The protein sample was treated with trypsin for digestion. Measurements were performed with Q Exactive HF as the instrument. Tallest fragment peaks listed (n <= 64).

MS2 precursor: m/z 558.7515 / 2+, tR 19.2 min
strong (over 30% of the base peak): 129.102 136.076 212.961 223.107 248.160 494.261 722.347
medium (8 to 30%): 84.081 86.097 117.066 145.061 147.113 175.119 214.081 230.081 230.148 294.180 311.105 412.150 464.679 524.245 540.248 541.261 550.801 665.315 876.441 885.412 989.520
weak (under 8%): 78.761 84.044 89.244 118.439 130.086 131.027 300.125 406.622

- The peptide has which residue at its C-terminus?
  Lysine, i.e. K.

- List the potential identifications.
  {"GSSYGNQEFK": "secure"}

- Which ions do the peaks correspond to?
  y1 (147.113), y2 (294.180), y6 (722.347), y7 (885.412), b2 (145.061), y1-H2O (129.102), y1-NH3 (130.086), b3-H2O (214.081), a2 (117.066), imm(E-H2O) (84.044), imm(K-NH3) (84.081), imm(Y) (136.076)

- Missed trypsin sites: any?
  Count: 0.

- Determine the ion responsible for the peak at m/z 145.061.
  At m/z 145.061: b2, corresponding to the first 2 residues (GS), charge 1+.

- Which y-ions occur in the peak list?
  y1, y2, y6 and y7.